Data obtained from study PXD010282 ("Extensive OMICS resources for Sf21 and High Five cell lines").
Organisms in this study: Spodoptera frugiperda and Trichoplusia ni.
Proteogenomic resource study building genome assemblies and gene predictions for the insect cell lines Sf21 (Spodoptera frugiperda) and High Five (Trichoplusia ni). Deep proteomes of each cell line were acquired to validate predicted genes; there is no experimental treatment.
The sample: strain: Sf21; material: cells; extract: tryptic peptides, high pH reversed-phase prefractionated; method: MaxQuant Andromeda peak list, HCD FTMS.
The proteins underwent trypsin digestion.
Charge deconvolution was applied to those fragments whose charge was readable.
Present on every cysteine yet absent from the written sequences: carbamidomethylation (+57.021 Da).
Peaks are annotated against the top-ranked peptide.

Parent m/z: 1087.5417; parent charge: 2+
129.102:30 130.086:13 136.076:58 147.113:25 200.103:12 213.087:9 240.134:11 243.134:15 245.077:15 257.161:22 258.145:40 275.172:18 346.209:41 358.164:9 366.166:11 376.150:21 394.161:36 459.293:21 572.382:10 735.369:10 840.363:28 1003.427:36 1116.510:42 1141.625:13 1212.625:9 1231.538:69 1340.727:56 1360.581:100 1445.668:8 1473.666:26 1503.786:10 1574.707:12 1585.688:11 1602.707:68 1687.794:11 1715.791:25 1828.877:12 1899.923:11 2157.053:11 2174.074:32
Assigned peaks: y1-H2O at 129.102 | y1-NH3 at 130.086 | imm Y at 136.076 | y1 at 147.113 | internal AQ at 200.103 | internal EI at 243.134 | internal DE at 245.077 | y2-H2O at 257.161 | y2-NH3 at 258.145 | y2 at 275.172 | y3 at 346.209 | internal IDE at 358.164 | y4 at 459.293 | y5 at 572.382 | b7 at 840.363 | b8 at 1003.427 | b9 at 1116.510 | b10 at 1231.538 | b11 at 1360.581 | a12 at 1445.668 | b12 at 1473.666 | a13 at 1574.707 | b13-NH3 at 1585.688 | b13 at 1602.707 | a14 at 1687.794 | b14 at 1715.791 | b15 at 1828.877 | b16 at 1899.923 | precursor at 2174.074
Shortlist:
1) RYYGGNEYIDEIELLAQK [99%]
Modified residues: none
Molecular formula: C98H148N24O32
Monoisotopic mass: 2173.0691 Da
Share of listed intensity explained: 81%
Cleavages seen: 11 of 17
Cleavage: one end was not made by the enzyme